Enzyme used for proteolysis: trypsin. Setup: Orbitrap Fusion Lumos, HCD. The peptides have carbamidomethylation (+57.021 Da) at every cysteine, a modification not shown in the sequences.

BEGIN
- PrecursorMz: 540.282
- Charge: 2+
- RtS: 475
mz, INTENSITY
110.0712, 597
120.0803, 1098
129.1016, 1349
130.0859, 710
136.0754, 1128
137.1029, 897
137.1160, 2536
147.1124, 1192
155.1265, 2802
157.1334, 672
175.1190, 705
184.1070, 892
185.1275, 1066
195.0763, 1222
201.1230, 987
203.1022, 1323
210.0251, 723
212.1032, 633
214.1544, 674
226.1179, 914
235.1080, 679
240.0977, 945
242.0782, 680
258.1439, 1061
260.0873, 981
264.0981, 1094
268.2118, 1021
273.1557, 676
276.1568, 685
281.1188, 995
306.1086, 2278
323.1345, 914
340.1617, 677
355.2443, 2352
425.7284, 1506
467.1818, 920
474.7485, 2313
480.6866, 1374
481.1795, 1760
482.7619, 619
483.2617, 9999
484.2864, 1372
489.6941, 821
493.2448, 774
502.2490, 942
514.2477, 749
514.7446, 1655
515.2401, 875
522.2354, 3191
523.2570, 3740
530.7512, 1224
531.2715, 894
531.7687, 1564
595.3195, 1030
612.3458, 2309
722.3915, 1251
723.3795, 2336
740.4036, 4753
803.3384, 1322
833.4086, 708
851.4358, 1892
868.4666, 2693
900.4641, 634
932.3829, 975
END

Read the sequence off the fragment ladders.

A precursor at m/z 540.282 with charge 2+ means a neutral mass of 1078.549 Da.

y fragments, read from the C-terminus, starting with one water and one proton (19.018):
y1 155.1265: +136.1087 = K(+8.01)
y2 268.2118: +113.0853 = L/I
y3 355.2443: +87.0325 = S
y4 484.2864: +129.0421 = E
y5 612.3458: +128.0594 = Q
y6 740.4036: +128.0578 = Q
y7 868.4666: +128.0630 = Q
Subtract the last y ion from the whole peptide (MH+): 211.09 = perhaps N + P (order unknown)

b series, reading in from the N-terminus, initial value a proton (1.007):
b2 212.1032: +211.0959 = perhaps N + P (order unknown)
b3 340.1617: +128.0585 = Q

Together the steps give (211.0959 Da)QQQESLK[Label:13C(6)15N(2)], with each open stretch written as its mass. Mass does not tell L from I, so L stands for either.

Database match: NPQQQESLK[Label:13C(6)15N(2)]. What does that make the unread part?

- NP: calculated 211.096, observed 211.0959
Peptide mass: 1078.550 Da (calculated).

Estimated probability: 0.99
What each peak is: 155.13 y1; 268.21 y2; 355.24 y3; 484.29 y4; 612.35 y5; 740.40 y6; 868.47 y7; 483.26 y8++; 212.10 b2; 340.16 b3; 137.12 y1-H2O; 595.32 y5-NH3; 722.39 y6-H2O; 723.38 y6-NH3; 851.44 y7-NH3; 425.73 y7-H2O++; 474.75 y8-NH3++; 195.08 b2-NH3; 323.13 b3-NH3; 184.11 a2; 531.77 precursor-NH3++; 201.12 internal-SL; 226.12 internal-PQ